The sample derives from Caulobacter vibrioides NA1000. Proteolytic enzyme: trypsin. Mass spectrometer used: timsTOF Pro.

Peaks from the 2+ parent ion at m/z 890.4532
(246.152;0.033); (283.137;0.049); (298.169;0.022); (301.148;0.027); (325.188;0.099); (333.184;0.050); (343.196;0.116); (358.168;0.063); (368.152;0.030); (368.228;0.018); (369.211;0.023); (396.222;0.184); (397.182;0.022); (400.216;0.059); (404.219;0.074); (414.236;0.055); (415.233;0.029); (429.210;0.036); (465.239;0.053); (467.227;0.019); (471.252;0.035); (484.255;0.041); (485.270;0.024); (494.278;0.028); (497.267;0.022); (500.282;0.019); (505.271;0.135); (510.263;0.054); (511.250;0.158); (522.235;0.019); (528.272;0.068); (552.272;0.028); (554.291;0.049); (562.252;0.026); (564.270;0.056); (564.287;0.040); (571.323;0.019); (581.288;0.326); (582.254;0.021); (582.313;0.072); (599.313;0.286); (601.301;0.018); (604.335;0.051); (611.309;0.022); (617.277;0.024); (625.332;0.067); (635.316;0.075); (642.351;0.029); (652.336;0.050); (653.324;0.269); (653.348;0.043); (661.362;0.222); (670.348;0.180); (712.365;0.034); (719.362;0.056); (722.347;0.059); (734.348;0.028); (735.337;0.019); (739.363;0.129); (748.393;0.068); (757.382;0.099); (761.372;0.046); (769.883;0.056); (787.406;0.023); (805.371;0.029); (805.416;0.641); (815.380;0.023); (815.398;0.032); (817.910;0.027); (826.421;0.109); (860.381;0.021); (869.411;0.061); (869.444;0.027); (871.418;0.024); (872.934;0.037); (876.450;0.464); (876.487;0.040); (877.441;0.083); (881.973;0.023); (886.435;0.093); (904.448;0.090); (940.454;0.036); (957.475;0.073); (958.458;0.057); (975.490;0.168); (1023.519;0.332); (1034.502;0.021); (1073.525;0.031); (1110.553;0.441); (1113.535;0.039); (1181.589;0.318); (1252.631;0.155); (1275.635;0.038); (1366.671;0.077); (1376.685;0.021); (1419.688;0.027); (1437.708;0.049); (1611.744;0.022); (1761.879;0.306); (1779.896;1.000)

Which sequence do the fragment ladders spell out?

Converting the precursor at m/z 890.4532 (2+) to neutral mass gives 1778.892 Da.

Series: y; read from: C-terminus; start: water plus a proton (19.018):
y2 246.152: +227.134 = a gap that could be A + R, or L/I + N, or Q + V
y3 333.184: +87.032 = S
y4 404.219: +71.035 = A
y5 505.271: +101.052 = T
y6 604.335: +99.064 = V
y7 661.362: +57.027 = G
y8 748.393: +87.031 = S
y9 805.416: +57.023 = G
y10 876.450: +71.034 = A
y11 1023.519: +147.069 = F
y12 1110.553: +87.034 = S
y13 1181.589: +71.036 = A
y14 1252.631: +71.042 = A
y15 1366.671: +114.040 = N
y16 1437.708: +71.037 = A
Gap from the last y ion to MH+: 342.19 = a gap that could be R + W

The b-ion series, read from the N-terminus, with a start of 1.007 (one proton):
b? 343.196: +342.189 = a gap that could be R + W
b? 414.236: +71.040 = A
b? 528.272: +114.036 = N
b? 599.313: +71.041 = A
b? 670.348: +71.035 = A
b? 757.382: +87.034 = S
b? 904.448: +147.066 = F
b? 975.490: +71.042 = A
b? 1275.635: +300.145 = an unresolved gap
b? 1376.685: +101.050 = T

Result: <gap 342.189>ANAASFAGSGVTAS<gap 227.134>, incomplete where a mass is shown.

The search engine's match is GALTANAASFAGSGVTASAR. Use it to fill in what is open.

GALT accounts for the 342.189 gap (calc. 342.190).
AR accounts for the 227.134 gap (calc. 227.138).
Peptide mass: 1778.891 Da (calculated).

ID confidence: 99%
Ions assigned: y2 = 246.152, y3 = 333.184, y4 = 404.219, y5 = 505.271, y6 = 604.335, y7 = 661.362, y8 = 748.393, y9 = 805.416, y10 = 876.450, y11 = 1023.519, y12 = 1110.553, y13 = 1181.589, y14 = 1252.631, y15 = 1366.671, y16 = 1437.708, y16^2 = 719.362, y17^2 = 769.883, y18^2 = 826.421, b4 = 343.196, b5 = 414.236, b6 = 528.272, b7 = 599.313, b8 = 670.348, b9 = 757.382, b10 = 904.448, b11 = 975.490, b15 = 1275.635, b16 = 1376.685, y9-H2O = 787.406, y16-H2O = 1419.688, y17-NH3^2 = 761.372, y18-NH3^2 = 817.910, b4-H2O = 325.188, b5-H2O = 396.222, b6-H2O = 510.263, b6-NH3 = 511.250, b8-H2O = 652.336, b8-NH3 = 653.324, b9-H2O = 739.363, b10-H2O = 886.435, b11-H2O = 957.475, b11-NH3 = 958.458, a6 = 500.282, a7 = 571.323, a8 = 642.351, precursor = 1779.896, int. GSGV = 301.148, int. LTAN = 400.216